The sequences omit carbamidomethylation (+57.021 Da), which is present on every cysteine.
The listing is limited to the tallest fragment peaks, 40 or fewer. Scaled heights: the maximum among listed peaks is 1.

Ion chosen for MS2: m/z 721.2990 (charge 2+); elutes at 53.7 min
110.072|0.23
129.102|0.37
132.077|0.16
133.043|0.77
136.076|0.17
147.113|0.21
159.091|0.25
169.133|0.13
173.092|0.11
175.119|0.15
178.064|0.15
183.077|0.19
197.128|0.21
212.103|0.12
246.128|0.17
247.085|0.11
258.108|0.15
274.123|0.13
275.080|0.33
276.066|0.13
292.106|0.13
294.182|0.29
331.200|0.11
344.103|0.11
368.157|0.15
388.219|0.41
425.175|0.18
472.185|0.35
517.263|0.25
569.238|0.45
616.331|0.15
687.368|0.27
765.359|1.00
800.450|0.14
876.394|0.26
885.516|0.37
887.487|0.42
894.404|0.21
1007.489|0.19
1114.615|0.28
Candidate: GGCCLEPVCDFK, 99%
Mods: only the fixed ones
Molecular formula: C59H92N16O20S3
Observed mass: 1440.583 Da
Stretches of unproven order: G1-C3, P7-V8, C9-D10
Peak identities: 129.102 [y1-H2O], 133.043 [C(cam) immonium], 147.113 [y1], 247.085 [a3], 275.080 [b3], 294.182 [y2], 472.185 [internal-PVCD], 569.238 [y4], 765.359 [y6], 876.394 [y7-H2O], 894.404 [y7], 1007.489 [y8]

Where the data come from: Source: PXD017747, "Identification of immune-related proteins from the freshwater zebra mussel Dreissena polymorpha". Origin (species): Dreissena polymorpha. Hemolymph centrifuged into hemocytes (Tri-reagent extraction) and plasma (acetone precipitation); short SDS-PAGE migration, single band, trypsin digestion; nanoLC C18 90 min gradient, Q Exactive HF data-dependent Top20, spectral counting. Protease: trypsin. Instrument for these spectra: Q Exactive HF.